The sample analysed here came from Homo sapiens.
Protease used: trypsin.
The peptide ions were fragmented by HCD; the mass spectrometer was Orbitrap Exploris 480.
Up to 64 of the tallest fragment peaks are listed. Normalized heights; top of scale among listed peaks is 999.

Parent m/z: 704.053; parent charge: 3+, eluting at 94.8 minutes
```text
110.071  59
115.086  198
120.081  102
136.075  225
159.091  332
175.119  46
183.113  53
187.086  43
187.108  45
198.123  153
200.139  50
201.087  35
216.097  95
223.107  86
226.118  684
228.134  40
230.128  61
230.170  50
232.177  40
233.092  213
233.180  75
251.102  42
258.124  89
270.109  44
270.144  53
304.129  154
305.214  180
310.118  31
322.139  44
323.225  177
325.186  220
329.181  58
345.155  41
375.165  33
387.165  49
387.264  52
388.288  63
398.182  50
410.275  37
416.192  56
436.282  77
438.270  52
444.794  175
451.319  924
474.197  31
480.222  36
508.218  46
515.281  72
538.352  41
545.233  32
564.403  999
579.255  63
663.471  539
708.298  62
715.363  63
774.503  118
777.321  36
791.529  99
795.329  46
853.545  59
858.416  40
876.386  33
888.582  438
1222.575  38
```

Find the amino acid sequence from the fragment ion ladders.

The neutral mass of the precursor (m/z 704.053, 3+) is 2109.137 Da.

y series, read from the C-terminus, starting from water plus a proton (19.018):
y1 451.319: +432.301 = K(+304.21)
y2 564.403: +113.084 = L/I
y3 663.471: +99.068 = V
y4 791.529: +128.058 = Q
y5 888.582: +97.053 = P
Delta mass, final y ion to intact peptide (MH+): 1221.56 = an open gap

b-ion ladder, read starting at the N-terminus, from a single proton (1.007):
b2 251.102: +250.095 = a gap that could be S + Y
b3 322.139: +71.037 = A
b4 508.218: +186.079 = W
b5 579.255: +71.037 = A
b6 708.298: +129.043 = E
b7 795.329: +87.031 = S
b(n) 1222.575: +427.246 = an open gap

From these steps alone: [250.095 Da]AWAES[427.246 Da]PQVLK[TMTpro]. Mass does not tell L from I, so L stands for either.

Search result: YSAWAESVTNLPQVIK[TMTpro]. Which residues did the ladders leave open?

250.095 Da is YS, whose residues add up to 250.095.
427.246 Da is VTNL, whose residues add up to 427.243.
The whole peptide comes to 2109.143 Da, against 2109.137 measured.

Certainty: 0.99
Peaks accounted for:
| m/z | ion |
|---|---|
| 564.403 | y2 |
| 451.319 | y1 |
| 226.118 | int. PQ |
| 663.471 | y3 |
| 888.582 | y5 |
| 159.091 | imm. W |
| 136.075 | imm. Y |
| 325.186 | int. NLP |
| 233.092 | b2-18 |
| 305.214 | tag ion |
| 444.794 | y5^2 |
| 304.129 | b3-18 |
| 198.123 | int. PQ-28 |
| 774.503 | y4-17 |
| 791.529 | y4 |
| 216.097 | int. TN |
| 258.124 | int. AW |
| 223.107 | a2 |
| 436.282 | y5-17^2 |
| 579.255 | b5 |
| 708.298 | b6 |
| 230.128 | int. AW-28 |
| 329.181 | int. TNL |
| 416.192 | int. SAWA |
| 438.270 | int. LPQV |
| 200.139 | int. NL-28 |
| 387.165 | int. WAE |
| 508.218 | b4 |
| 795.329 | b7 |
| 187.108 | int. SV |
| 322.139 | b3 |
| 251.102 | b2 |
| 345.155 | int. SAW |
| 228.134 | int. NL |
| 1222.575 | b11 |
| 480.222 | a4 |
| 777.321 | b7-18 |
| 201.087 | int. AE |
| 876.386 | b8-18 |
| 474.197 | int. WAES |